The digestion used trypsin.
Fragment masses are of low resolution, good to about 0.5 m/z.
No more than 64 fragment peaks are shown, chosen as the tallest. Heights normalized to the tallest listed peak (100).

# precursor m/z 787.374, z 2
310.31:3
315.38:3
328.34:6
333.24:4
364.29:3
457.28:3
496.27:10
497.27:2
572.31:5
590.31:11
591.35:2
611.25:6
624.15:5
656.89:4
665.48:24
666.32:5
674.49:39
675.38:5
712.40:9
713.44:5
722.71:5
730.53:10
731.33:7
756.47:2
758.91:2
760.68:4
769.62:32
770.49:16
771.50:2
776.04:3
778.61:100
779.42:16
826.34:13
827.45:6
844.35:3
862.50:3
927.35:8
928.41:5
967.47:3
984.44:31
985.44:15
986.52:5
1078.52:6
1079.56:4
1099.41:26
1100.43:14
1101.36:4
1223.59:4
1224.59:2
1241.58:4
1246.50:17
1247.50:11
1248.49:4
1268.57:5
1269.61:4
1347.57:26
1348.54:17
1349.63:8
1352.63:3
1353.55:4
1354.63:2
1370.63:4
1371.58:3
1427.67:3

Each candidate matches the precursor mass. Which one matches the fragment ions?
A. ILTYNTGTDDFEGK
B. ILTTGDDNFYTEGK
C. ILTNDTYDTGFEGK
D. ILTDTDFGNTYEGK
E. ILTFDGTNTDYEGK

The answer is ILTFDGTNTDYEGK, option E. The matched b and y ions number 10 for A, 10 for B, 10 for C, 12 for D and 20 for E.

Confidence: 0.99
Annotation: b3-H2O (310.31), b3 (328.34), y3 (333.24), b4-H2O (457.28), y4 (496.27), y4 iso1 (497.27), b5-H2O (572.31), b5 (590.31), b5 iso1 (591.35), y5 (611.25), y12-H2O++ (665.48), y12++ (674.49), y6 (712.40), y6 iso1 (713.44), parent-H2O++ (778.61), y7 (826.34), y7 iso1 (827.45), b8-H2O (844.35), b8 (862.50), y8 (927.35), y8 iso1 (928.41), y9-NH3 (967.47), y9 (984.44), y9 iso1 (985.44), b10 (1078.52), b10 iso1 (1079.56), y10 (1099.41), y10 iso1 (1100.43), b11-H2O (1223.59), b11 (1241.58), y11 (1246.50), y11 iso1 (1247.50), y12 (1347.57), y12 iso1 (1348.54), b12-H2O (1352.63), b12-NH3 (1353.55), b12-NH3 iso1 (1354.63), b12 (1370.63), b12 iso1 (1371.58), b13 (1427.67)